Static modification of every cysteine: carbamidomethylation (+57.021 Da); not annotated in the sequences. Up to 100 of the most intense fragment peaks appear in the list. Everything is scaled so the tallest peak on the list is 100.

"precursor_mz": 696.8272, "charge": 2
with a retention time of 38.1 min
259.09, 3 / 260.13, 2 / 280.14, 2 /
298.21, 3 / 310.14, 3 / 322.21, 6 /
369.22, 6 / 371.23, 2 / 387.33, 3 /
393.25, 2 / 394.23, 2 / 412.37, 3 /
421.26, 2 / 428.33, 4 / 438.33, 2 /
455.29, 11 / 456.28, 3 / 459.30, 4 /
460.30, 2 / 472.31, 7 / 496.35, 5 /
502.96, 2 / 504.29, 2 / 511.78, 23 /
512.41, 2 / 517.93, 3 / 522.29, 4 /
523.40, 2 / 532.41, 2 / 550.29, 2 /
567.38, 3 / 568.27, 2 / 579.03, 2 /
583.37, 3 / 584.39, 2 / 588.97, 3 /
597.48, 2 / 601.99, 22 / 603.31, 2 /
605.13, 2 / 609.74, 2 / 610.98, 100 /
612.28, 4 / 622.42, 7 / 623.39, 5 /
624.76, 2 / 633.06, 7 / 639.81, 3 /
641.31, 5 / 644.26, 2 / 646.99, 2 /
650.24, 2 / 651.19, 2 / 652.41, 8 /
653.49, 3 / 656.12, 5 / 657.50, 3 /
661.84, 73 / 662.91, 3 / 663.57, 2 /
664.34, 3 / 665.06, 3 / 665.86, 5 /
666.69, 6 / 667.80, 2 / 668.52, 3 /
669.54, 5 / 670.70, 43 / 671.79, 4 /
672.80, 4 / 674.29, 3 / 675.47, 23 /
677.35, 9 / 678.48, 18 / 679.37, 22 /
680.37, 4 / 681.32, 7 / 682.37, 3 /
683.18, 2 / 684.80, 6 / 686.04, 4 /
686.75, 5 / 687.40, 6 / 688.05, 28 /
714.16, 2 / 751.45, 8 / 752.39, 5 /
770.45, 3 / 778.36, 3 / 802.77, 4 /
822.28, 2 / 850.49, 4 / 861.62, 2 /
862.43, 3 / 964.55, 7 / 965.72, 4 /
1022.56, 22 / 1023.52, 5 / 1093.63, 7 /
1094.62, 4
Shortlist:
  ATPTPFTPEM(+15.99)ER: moderate
Fragment matches: 371.23 [b4]; 511.78 [y8++]; 601.99 [y10-H2O++]; 610.98 [y10++]; 652.41 [y11-H2O++]; 677.35 [y5]; 688.05 [parent-H2O++]; 778.36 [y6]; 1022.56 [y8]; 1023.52 [y8 isotope]

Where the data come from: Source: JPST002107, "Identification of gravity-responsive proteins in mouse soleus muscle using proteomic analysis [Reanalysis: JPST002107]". The sample originates from Mus musculus. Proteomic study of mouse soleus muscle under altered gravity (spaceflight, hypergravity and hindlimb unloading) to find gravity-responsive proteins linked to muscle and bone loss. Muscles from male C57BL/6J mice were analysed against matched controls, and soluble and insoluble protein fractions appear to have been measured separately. Recorded for this sample: strain: C57BL/6J; material: soleus muscle; treatment: hindlimb unloading. Cleavage enzyme: trypsin. MS/MS acquired on LTQ Orbitrap Elite. Fragment masses are of low resolution, good to about 0.5 m/z.